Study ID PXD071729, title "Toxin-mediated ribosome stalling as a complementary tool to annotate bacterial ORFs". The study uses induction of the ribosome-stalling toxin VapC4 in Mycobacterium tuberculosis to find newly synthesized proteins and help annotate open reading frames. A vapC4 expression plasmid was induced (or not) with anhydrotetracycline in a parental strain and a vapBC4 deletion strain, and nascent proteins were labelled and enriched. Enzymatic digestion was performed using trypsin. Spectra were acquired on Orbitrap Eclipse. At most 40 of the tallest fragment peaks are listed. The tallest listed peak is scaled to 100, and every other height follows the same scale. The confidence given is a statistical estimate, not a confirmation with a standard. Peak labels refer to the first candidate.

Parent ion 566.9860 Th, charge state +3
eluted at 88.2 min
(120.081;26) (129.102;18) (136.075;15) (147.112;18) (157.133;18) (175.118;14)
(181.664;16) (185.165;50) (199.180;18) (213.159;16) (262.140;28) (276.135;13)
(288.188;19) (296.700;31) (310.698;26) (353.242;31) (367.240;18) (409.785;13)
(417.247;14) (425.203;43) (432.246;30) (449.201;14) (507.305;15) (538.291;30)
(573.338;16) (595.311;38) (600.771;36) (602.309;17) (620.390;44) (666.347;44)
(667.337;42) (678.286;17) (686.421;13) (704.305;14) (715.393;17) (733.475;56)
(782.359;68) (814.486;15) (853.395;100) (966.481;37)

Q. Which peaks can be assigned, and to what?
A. 147.112 is y1; 262.140 is y2; 425.203 is y3; 538.291 is y4; 667.337 is y5; 782.359 is y6; 853.395 is y7; 966.481 is y8; 507.305 is b4; 620.390 is b5; 310.698 is b5^2; 733.475 is b6; 367.240 is b6^2; 129.102 is y1-18; 136.075 is Imm-Y

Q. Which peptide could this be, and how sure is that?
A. KHQLLLLADEIYDK [firm, 99%]
Apparently also in the isolation window: TAFQLGVLER, 2+, precursor 567.32. Ions: 175.118 is y1; 417.247 is y3; 573.338 is y5; 686.421 is y6; 814.486 is y7